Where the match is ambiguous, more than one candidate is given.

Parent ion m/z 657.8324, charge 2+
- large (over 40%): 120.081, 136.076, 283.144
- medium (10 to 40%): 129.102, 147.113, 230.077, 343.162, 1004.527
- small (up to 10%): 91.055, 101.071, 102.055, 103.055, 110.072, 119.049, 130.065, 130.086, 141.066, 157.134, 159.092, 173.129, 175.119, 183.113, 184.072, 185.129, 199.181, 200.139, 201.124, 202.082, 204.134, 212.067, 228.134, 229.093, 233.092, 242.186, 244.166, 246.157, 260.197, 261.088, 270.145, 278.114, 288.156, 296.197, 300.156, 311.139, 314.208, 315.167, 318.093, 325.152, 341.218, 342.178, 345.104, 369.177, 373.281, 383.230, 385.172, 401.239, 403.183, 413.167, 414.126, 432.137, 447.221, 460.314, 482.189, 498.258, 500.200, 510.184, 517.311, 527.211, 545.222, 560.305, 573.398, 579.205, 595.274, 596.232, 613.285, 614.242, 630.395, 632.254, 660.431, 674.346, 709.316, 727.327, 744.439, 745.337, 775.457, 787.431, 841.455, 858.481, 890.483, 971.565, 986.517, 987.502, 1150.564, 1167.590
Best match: FYNDDSLSLIK - 99%
Chemical formula: C60H91N13O20 | Explained intensity: 73% | Backbone bonds with an ion: 10 of 10 | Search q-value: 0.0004 | Observed mass: 1313.650 Da
Fragment assignments: 120.08 imm(F), 129.10 y1-H2O, 130.09 y1-NH3, 136.08 imm(Y), 147.11 y1, 173.13 SL-CO internal, 183.11 SL-H2O internal, 201.12 SL internal, 202.08 ND-CO internal, 230.08 ND internal, 242.19 y2-H2O, 260.20 y2, 270.15 SLS-H2O internal, 278.11 YN internal, 283.14 a2, 288.16 SLS internal, 296.20 LSL-H2O internal, 311.14 b2, 314.21 LSL internal, 318.09 DDS internal, 345.10 NDD internal, 373.28 y3, 401.24 SLSL internal, 403.18 DSLS internal, 432.14 NDDS internal, 460.31 y4, 573.40 y5, 660.43 y6, 775.46 y7, 890.48 y8, 986.52 y9-H2O, 987.50 y9-NH3, 1004.53 y9, 1167.59 y10

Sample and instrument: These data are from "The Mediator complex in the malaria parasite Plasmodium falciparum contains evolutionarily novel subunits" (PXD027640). Sample from Plasmodium falciparum 3D7. The study asks whether Plasmodium falciparum has a Mediator complex. It identifies interaction partners of the conserved Mediator subunit PfMed31 by co-immunoprecipitation of HA-tagged PfMed31 from parasites, followed by mass spectrometry. Only one pull-down run is deposited. Sample conditions: strain: 3D7; genotype: PfMed31 HA-tagged; treatment: bait: PfMed31-HA. Protease used: trypsin. Spectra from Q Exactive.